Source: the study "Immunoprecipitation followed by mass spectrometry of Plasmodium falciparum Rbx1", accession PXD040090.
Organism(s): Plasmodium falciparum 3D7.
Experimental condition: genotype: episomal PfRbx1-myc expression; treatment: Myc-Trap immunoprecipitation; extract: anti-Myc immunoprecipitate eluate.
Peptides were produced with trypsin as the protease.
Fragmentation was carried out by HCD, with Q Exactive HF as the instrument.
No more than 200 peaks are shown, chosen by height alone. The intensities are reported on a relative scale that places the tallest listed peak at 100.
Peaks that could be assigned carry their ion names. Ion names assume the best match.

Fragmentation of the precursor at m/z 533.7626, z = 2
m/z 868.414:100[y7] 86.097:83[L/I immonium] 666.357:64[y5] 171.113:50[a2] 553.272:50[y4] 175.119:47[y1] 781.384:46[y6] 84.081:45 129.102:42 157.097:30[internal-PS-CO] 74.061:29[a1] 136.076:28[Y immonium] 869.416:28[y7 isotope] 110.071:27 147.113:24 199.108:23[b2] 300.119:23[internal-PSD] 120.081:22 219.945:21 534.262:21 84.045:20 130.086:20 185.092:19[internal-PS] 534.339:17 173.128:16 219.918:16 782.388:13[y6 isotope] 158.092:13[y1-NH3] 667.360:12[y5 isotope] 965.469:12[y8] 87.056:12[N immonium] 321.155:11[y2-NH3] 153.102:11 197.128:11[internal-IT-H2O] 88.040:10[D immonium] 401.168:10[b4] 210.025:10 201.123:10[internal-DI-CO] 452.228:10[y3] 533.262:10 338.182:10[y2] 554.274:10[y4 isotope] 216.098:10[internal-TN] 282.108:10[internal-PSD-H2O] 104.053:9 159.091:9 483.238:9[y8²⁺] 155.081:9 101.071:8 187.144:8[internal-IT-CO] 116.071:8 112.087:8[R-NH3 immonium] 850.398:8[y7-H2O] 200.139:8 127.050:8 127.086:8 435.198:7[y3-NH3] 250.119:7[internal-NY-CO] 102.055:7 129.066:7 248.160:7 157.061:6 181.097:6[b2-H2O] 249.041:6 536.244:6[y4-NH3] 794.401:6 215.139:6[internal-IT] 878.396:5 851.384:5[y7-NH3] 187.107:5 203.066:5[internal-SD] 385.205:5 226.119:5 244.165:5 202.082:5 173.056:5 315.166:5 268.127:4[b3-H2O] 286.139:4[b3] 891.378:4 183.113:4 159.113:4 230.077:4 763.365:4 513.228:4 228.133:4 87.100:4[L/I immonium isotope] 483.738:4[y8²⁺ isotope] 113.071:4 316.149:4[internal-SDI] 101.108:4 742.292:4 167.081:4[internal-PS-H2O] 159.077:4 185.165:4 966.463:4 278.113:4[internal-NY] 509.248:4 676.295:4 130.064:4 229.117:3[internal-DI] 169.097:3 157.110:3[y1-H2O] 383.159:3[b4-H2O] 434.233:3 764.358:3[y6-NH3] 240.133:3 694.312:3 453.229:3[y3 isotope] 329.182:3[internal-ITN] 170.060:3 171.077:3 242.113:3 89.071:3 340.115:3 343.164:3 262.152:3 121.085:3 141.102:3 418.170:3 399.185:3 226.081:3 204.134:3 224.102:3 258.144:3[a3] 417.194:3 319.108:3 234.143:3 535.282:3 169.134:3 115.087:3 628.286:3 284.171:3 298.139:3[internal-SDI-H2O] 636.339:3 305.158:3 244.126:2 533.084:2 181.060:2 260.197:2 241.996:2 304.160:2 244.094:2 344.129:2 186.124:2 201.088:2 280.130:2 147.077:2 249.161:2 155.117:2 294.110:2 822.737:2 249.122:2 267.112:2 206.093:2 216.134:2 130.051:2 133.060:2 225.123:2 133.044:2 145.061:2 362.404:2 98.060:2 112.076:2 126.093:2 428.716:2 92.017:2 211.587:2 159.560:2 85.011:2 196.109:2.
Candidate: TPSDITNYR
Est. probability: 0.99
Molecular formula: C45H71N13O17
Calculated mass: 1065.5091 Da
Precursor error: +1.5 ppm
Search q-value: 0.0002
Protein: HECT-type E3 ubiquitin transferase (PF3D7_0826100, Q8IB94)
Location: 1764-1772
Organism: Plasmodium falciparum
Measured neutral mass: 1065.511 Da